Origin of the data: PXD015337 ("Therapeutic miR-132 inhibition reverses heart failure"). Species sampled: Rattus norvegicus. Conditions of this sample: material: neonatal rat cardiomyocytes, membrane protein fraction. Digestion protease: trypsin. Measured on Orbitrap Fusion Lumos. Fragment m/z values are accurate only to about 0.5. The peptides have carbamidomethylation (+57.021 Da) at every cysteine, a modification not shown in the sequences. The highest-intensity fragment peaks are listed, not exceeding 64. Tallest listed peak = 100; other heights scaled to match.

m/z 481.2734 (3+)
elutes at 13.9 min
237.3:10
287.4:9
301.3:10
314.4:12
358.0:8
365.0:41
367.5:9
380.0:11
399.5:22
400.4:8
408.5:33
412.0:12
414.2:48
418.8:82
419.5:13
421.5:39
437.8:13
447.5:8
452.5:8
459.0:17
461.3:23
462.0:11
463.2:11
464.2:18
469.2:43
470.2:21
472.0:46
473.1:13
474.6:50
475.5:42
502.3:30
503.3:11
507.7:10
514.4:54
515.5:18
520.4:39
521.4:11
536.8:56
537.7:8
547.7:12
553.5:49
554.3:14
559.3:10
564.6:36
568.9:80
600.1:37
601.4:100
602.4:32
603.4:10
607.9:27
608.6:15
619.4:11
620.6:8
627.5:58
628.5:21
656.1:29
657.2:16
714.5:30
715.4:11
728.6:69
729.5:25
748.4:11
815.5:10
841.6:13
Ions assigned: 400.4 = y3, 514.4 = y4, 627.5 = y5, 728.6 = y6, 365.0 = y6^2+, 841.6 = y7, 421.5 = y7^2+, 502.3 = b5, 601.4 = b6, 301.3 = b6^2+, 714.5 = b7, 358.0 = b7^2+, 815.5 = b8, 408.5 = b8^2+, 600.1 = b11^2+, 399.5 = b8-H2O^2+, 314.4 = y5^2+ or y8^3+, 503.3 = b5 M+1, 515.5 = y4 M+1, 602.4 = b6 M+1, 628.5 = y5 M+1, 715.4 = b7 M+1, 729.5 = y6 M+1
First choice: RGCAGVITLNRPK
ID confidence: confident, 99%
Molecular formula: C60H108N22O17S
Calculated mass: 1440.7984 Da
Intensity explained: 42%
Bond coverage: 7 of 12
From protein: 3-hydroxyisobutyryl-CoA hydrolase, mitochondrial (Hibch, Q5XIE6)
Position in protein: 42-54
Protein's organism: Rattus norvegicus
Precursor neutral mass: 1440.798 Da